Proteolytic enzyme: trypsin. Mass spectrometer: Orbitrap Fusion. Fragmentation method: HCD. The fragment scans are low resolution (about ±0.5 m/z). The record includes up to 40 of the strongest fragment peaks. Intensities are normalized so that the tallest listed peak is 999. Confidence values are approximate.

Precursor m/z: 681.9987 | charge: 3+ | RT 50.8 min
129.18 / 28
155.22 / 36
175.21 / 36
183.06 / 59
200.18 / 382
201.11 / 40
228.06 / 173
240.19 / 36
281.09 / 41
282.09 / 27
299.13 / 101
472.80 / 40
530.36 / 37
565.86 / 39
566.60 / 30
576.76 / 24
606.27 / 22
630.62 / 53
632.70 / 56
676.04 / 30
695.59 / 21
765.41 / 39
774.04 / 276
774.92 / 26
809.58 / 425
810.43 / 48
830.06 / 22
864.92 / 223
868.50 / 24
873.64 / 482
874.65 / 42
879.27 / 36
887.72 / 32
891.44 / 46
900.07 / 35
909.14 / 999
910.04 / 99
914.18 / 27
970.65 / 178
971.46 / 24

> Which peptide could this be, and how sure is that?
NLAQAWTEADREEQQVR
Match confidence: high

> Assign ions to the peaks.
y1	175.21
y7++	472.80
y9++	565.86
y10++	630.62
y12++	774.04
y13++	809.58
y14++	873.64
y15++	909.14
b2	228.06
b3	299.13
b3-H2O	281.09
a2	200.18

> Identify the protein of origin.
coproporphyrinogen oxidase (hemF, A0AAX3WGN5), residues 252 to 268 (shared; other genes: 1).